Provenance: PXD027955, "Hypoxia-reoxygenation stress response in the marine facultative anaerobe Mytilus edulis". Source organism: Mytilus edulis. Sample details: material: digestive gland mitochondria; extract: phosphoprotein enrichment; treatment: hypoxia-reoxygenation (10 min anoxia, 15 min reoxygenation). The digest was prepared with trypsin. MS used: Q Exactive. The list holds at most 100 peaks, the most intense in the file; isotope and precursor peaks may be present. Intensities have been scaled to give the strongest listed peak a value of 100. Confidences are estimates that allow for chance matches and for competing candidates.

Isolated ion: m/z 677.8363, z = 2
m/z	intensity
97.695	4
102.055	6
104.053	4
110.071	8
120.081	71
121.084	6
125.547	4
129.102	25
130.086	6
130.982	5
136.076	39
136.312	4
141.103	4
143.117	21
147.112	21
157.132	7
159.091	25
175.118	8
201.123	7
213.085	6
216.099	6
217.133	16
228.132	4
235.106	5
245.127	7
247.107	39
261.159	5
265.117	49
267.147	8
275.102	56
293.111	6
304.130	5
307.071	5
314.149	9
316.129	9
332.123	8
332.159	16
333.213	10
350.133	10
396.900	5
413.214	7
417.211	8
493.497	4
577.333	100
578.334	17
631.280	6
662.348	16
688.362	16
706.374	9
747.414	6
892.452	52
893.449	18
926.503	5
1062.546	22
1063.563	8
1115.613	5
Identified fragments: 102.055 a1, 120.081 immonium F, 121.084 immonium F iso1, 129.102 y1-H2O, 130.086 y1-NH3, 136.076 immonium Y, 147.112 y1, 159.091 immonium W, 217.133 internal-PF-CO, 235.106 internal-FS, 245.127 internal-PF, 265.117 a2, 275.102 b2-H2O, 293.111 b2, 314.149 internal-PFS-H2O, 316.129 internal-WE, 332.123 b3-H2O, 332.159 internal-PFS, 333.213 y3, 350.133 b3, 577.333 y5, 578.334 y5 iso1, 631.280 b5-H2O, 688.362 y6-H2O, 706.374 y6, 892.452 y7, 893.449 y7 iso1
Assignment: EYGIWEPFSVK
Assignment confidence: 99%
Molecular formula: C66H91N13O18
Monoisotopic mass: 1353.6605 Da
Mass error: -1.8 ppm
Share of listed intensity explained: 72%
Protein match: T-complex protein 1 subunit gamma (MEDL_60324, A0A8S3USK8)
Precursor neutral mass: 1353.658 Da
Order not fixed by the main ion series: E1-Y2, P7-F8, S9-V10